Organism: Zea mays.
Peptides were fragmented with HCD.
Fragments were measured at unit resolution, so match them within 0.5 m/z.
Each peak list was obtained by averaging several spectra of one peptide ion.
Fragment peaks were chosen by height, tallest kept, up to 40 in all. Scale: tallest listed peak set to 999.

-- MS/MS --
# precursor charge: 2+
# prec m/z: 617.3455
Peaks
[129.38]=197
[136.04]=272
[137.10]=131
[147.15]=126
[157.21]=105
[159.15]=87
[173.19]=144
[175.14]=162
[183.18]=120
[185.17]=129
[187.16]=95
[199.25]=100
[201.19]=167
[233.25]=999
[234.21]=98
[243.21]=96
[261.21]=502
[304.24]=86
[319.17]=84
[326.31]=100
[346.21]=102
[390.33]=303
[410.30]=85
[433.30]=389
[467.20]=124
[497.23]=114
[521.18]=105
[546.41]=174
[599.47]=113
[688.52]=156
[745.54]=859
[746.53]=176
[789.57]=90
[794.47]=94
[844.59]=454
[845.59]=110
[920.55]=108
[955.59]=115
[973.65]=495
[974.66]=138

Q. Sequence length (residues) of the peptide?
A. Length: 12 residues.

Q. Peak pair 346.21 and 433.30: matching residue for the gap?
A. The gap comes to 87.09. The residue that fits is serine (S), residue mass 87.03.

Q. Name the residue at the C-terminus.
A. Residue: lysine (K).

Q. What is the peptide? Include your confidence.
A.
  FLEVGAAISQAK - 0.99

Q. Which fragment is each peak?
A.
147.15  y1
201.19  y2-NH3
233.25  a2
243.21  b2-H2O
261.21  b2
346.21  y3
390.33  b3
433.30  y4
546.41  b5 or y5
599.47  b6-H2O or y6-H2O
688.52  y7 or b7
745.54  y8
746.53  y8 M+1
844.59  y9
845.59  y9 M+1
955.59  y10-H2O
973.65  y10
974.66  y10 M+1

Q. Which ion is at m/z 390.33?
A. The signal at m/z 390.33 corresponds to b3, namely the first 3 residues (FLE), charge 1+.

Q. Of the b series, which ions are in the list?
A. b2 and b3.